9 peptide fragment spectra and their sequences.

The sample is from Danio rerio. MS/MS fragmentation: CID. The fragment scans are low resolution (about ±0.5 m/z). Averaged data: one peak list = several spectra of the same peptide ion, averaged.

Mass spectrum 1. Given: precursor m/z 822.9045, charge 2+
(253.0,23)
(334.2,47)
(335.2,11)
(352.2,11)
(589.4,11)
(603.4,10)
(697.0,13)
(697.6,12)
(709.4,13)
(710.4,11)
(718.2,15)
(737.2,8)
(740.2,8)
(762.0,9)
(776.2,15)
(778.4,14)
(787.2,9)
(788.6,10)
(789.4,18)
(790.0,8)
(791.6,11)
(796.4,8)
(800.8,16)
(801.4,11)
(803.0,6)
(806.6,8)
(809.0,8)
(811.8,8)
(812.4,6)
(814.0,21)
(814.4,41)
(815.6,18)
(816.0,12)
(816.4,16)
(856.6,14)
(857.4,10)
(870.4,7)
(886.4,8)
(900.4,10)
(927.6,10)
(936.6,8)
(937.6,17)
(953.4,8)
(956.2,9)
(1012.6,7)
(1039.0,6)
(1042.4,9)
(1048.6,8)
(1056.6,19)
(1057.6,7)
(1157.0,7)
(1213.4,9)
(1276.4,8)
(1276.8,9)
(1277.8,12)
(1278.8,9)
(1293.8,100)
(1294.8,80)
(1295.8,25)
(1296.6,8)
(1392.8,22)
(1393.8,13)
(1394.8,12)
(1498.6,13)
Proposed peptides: {"HDVPFLFAEVNNDK": "very high, 99%"}
Labelled peaks: 253.0 (b2+), 334.2 (b3-H2O+), 352.2 (b3+), 589.4 (y5+), 697.0 (y12++), 709.4 (b6+), 718.2 (y6+), 789.4 (y7+), 814.0 (precursor-H2O++), 856.6 (b7+), 857.4 (b7+ 13C), 927.6 (b8+), 936.6 (y8+), 1056.6 (b9+), 1057.6 (b9+ 13C), 1293.8 (y11+), 1294.8 (y11+ 13C), 1392.8 (y12+), 1393.8 (y12+ 13C), 1498.6 (b13+)

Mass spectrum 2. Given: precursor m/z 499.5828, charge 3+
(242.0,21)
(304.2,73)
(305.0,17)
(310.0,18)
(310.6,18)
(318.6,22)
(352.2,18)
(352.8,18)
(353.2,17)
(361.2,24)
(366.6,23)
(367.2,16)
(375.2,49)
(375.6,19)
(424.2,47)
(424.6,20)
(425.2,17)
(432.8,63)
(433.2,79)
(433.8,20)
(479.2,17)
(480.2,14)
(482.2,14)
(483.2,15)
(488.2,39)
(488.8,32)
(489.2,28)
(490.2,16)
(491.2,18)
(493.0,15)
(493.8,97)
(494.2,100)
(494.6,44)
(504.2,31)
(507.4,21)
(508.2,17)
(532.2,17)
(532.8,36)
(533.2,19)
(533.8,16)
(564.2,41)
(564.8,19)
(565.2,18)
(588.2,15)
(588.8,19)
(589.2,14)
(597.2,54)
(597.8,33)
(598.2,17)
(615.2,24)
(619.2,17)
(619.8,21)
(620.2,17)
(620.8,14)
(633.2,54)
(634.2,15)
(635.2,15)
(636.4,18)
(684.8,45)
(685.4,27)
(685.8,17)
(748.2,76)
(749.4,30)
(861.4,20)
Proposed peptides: {"KLQHELDEAEER": "very high, 99%"}
Labelled peaks: 304.2 (y2+), 318.6 (b5++), 352.2 (b3-H2O+), 432.8 (b7++), 433.2 (y3+), 493.8 (precursor-H2O+++), 504.2 (y4+), 532.8 (b9++), 564.2 (y9++), 597.2 (b10++), 615.2 (y5-H2O+), 633.2 (y5+), 634.2 (y5+ 13C), 636.4 (b5+), 684.8 (y11++), 748.2 (y6+), 861.4 (y7+)

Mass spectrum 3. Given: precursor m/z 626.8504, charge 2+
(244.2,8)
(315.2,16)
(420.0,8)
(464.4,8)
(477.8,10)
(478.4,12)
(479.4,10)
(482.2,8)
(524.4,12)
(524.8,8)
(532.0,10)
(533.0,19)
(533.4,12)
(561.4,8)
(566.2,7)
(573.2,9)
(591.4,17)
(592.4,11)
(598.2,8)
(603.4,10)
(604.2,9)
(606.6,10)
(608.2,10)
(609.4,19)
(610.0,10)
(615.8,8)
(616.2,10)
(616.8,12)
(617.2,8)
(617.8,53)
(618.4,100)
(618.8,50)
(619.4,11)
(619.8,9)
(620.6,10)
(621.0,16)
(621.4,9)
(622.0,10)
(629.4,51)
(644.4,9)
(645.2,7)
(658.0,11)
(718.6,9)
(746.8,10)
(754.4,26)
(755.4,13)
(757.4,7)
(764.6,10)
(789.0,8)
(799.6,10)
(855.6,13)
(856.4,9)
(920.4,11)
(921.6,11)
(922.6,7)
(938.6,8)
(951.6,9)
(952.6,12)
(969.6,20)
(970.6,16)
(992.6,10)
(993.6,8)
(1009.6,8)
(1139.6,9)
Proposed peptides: {"LGLNTYLYAPK": "very high, 99%"}
Labelled peaks: 244.2 (y2+), 315.2 (y3+), 478.4 (y4+), 482.2 (b5-NH3+), 561.4 (y10-H2O++), 591.4 (y5+), 617.8 (precursor-H2O++), 644.4 (b6-H2O+), 754.4 (y6+), 755.4 (y6+ 13C), 757.4 (b7-H2O+), 855.6 (y7+), 856.4 (y7+ 13C), 921.6 (b8-NH3+), 922.6 (b8-NH3+ 13C), 938.6 (b8+), 951.6 (y8-H2O+), 969.6 (y8+), 970.6 (y8+ 13C), 992.6 (b9-NH3+), 993.6 (b9-NH3+ 13C), 1009.6 (b9+), 1139.6 (y10+)

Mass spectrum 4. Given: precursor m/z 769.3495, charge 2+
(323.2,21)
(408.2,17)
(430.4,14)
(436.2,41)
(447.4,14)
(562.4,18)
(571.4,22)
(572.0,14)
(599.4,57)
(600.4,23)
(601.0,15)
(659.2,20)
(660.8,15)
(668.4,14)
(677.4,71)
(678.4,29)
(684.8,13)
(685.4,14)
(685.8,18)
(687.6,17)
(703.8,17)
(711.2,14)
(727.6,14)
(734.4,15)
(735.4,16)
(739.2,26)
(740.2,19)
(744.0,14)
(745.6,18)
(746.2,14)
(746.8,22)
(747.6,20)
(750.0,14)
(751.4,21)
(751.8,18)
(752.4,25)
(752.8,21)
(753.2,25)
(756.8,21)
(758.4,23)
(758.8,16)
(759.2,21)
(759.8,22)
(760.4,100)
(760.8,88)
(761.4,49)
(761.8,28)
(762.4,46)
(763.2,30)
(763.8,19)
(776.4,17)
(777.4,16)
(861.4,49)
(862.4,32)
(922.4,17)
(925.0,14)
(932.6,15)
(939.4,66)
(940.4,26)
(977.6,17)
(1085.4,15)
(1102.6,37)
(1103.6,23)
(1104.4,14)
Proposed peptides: {"Q[Gln->pyro-Glu]GPGLYYVDDNGTR": "very high, 99%"}
Labelled peaks: 323.2 (b4+), 408.2 (a5+), 436.2 (b5+), 447.4 (y4+), 562.4 (y5+), 571.4 (a6+), 599.4 (b6+), 600.4 (b6+ 13C), 677.4 (y6+), 678.4 (y6+ 13C), 685.4 (y12++), 758.4 (y7-H2O+), 760.4 (precursor-H2O++), 776.4 (y7+), 861.4 (b8+), 862.4 (b8+ 13C), 922.4 (y8-NH3+), 939.4 (y8+), 940.4 (y8+ 13C), 1102.6 (y9+), 1103.6 (y9+ 13C)

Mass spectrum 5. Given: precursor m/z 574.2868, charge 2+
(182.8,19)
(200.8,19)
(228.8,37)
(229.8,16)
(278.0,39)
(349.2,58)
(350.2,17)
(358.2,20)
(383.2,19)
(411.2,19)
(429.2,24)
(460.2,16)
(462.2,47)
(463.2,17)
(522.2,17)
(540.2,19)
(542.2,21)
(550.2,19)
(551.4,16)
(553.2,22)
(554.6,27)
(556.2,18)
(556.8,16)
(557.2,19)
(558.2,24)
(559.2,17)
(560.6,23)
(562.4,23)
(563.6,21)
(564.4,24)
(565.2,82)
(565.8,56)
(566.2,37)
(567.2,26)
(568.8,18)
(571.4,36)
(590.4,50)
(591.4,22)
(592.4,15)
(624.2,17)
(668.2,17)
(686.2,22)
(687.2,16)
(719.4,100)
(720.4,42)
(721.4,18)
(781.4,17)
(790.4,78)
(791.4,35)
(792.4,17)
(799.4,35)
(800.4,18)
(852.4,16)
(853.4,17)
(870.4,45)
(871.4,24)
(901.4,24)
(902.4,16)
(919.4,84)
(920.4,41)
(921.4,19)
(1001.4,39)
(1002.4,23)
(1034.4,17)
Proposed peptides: {"LDEAEQIAMK": "very high, 99%"}
Labelled peaks: 278.0 (y2+), 349.2 (y3+), 350.2 (y3+ 13C), 358.2 (b3+), 411.2 (b4-H2O+), 429.2 (b4+), 460.2 (y8++), 462.2 (y4+), 463.2 (y4+ 13C), 540.2 (b5-H2O+), 558.2 (b5+), 565.2 (precursor-H2O++), 590.4 (y5+), 591.4 (y5+ 13C), 668.2 (b6-H2O+), 686.2 (b6+), 719.4 (y6+), 720.4 (y6+ 13C), 781.4 (b7-H2O+), 790.4 (y7+), 791.4 (y7+ 13C), 799.4 (b7+), 800.4 (b7+ 13C), 852.4 (b8-H2O+), 853.4 (b8-NH3+), 870.4 (b8+), 871.4 (b8+ 13C), 901.4 (y8-H2O+), 919.4 (y8+), 920.4 (y8+ 13C), 1001.4 (b9+), 1002.4 (b9+ 13C), 1034.4 (y9+)

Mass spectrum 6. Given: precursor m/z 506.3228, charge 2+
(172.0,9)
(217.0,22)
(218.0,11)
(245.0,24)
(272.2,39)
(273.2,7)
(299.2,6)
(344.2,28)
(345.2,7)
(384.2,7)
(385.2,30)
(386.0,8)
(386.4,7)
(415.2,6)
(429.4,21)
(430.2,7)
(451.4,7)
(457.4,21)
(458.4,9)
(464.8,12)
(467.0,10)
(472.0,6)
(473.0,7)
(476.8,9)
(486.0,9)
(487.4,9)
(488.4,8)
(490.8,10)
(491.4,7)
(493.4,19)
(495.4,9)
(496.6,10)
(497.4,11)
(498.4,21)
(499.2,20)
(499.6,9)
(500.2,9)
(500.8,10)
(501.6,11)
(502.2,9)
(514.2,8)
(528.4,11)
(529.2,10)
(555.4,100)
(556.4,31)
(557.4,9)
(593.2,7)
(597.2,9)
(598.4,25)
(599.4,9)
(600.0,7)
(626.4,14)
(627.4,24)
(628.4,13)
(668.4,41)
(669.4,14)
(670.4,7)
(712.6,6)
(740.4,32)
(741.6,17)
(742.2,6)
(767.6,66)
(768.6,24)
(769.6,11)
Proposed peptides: {"MIVLGLLPR": "very high, 99%"}
Labelled peaks: 217.0 (a2+), 245.0 (b2+), 272.2 (y2+), 344.2 (b3+), 384.2 (y7++), 385.2 (y3+), 457.4 (b4+), 458.4 (b4+ 13C), 497.4 (precursor-H2O++), 498.4 (y4+), 514.2 (b5+), 555.4 (y5+), 556.4 (y5+ 13C), 627.4 (b6+), 668.4 (y6+), 669.4 (y6+ 13C), 740.4 (b7+), 741.6 (b7+ 13C), 767.6 (y7+), 768.6 (y7+ 13C)

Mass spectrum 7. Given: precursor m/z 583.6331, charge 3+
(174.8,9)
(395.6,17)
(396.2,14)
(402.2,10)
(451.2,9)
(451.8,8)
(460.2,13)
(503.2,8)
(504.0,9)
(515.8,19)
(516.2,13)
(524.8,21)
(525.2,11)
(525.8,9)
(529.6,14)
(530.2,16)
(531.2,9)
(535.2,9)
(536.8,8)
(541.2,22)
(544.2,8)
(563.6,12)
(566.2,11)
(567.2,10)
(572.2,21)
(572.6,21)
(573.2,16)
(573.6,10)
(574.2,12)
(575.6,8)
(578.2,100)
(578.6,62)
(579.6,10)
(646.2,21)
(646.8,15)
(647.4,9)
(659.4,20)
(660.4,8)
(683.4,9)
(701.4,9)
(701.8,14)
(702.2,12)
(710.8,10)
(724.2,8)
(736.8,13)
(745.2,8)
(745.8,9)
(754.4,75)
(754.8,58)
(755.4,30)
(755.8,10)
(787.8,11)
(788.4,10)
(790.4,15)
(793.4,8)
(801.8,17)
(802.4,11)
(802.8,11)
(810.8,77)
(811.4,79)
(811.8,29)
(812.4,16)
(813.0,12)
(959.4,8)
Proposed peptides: {"KLSEKDEEMEQVKR": "very high, 99%"}
Labelled peaks: 402.2 (y3+), 460.2 (y7++), 524.8 (y8++), 530.2 (y4+), 659.4 (y5+), 660.4 (y5+ 13C), 683.4 (b6-H2O+), 701.4 (b6+), 710.8 (y11++), 754.4 (y12++), 787.8 (b13++), 790.4 (y6+), 810.8 (y13++), 959.4 (b8+)

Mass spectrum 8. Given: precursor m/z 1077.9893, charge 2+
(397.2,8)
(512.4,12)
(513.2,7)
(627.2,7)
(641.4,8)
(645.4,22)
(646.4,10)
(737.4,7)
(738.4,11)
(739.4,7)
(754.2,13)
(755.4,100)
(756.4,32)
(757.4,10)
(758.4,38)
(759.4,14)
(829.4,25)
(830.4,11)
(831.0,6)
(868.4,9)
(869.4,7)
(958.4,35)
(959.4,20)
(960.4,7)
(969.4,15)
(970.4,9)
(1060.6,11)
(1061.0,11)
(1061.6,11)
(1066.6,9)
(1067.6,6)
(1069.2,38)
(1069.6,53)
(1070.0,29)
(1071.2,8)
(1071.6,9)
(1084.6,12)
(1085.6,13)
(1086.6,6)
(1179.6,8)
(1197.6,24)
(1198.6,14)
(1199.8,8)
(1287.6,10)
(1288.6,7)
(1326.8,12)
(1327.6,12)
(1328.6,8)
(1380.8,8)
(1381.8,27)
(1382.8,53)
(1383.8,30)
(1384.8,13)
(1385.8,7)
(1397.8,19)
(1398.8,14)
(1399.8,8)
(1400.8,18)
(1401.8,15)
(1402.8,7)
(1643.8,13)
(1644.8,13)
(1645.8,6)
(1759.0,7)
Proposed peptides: {"Q[Gln->pyro-Glu]AFDEAIAELDTLNEDSYK": "very high, 99%"}
Labelled peaks: 397.2 (y3+), 512.4 (y4+), 627.2 (b6-H2O+), 641.4 (y5+), 645.4 (b6+), 646.4 (b6+ 13C), 737.4 (y6-H2O+), 738.4 (y6-NH3+), 739.4 (y6-NH3+ 13C), 755.4 (y6+), 756.4 (y6+ 13C), 758.4 (b7+), 759.4 (b7+ 13C), 829.4 (b8+), 830.4 (b8+ 13C), 868.4 (y7+), 958.4 (b9+), 959.4 (b9+ 13C), 969.4 (y8+), 970.4 (y8+ 13C), 1066.6 (y9-H2O+), 1069.2 (precursor-H2O++), 1071.6 (b10+), 1084.6 (y9+), 1179.6 (y10-H2O+), 1197.6 (y10+), 1198.6 (y10+ 13C), 1287.6 (b12+), 1288.6 (b12+ 13C), 1326.8 (y11+), 1382.8 (b13-H2O+), 1383.8 (b13-H2O+ 13C), 1397.8 (y12+), 1398.8 (y12+ 13C), 1400.8 (b13+), 1401.8 (b13+ 13C), 1643.8 (b15+), 1644.8 (b15+ 13C), 1759.0 (b16+)

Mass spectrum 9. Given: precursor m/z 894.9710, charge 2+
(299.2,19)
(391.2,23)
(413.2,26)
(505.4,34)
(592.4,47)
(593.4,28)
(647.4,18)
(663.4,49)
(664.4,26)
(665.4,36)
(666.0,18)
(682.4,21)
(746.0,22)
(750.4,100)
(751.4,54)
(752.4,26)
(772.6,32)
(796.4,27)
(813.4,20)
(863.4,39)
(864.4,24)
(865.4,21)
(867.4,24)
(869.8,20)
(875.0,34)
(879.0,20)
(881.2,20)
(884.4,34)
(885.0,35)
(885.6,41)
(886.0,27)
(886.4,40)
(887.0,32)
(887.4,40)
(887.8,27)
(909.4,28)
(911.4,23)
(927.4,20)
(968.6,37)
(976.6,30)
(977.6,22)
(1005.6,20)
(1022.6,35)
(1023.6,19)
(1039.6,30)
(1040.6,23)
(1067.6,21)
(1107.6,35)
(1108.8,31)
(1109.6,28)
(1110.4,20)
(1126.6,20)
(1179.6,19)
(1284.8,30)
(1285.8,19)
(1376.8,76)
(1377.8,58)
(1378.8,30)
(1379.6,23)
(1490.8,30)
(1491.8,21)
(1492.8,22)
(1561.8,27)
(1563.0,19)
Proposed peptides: {"NIANPTAMLLSASNMLK": "very high, 99%"}
Labelled peaks: 299.2 (b3+), 391.2 (y3+), 413.2 (b4+), 505.4 (y4+), 592.4 (y5+), 663.4 (y6+), 665.4 (b7-NH3+), 682.4 (b7+), 746.0 (y14++), 750.4 (y7+), 751.4 (y7+ 13C), 796.4 (b8-NH3+), 813.4 (b8+), 863.4 (y8+), 864.4 (y8+ 13C), 909.4 (b9-NH3+), 976.6 (y9+), 977.6 (y9+ 13C), 1022.6 (b10-NH3+), 1023.6 (b10-NH3+ 13C), 1039.6 (b10+), 1040.6 (b10+ 13C), 1107.6 (y10+), 1126.6 (b11+), 1179.6 (b12-H2O+), 1284.8 (b13+), 1285.8 (b13+ 13C), 1376.8 (y13+), 1377.8 (y13+ 13C), 1490.8 (y14+), 1491.8 (y14+ 13C), 1561.8 (y15+), 1563.0 (y15+ 13C)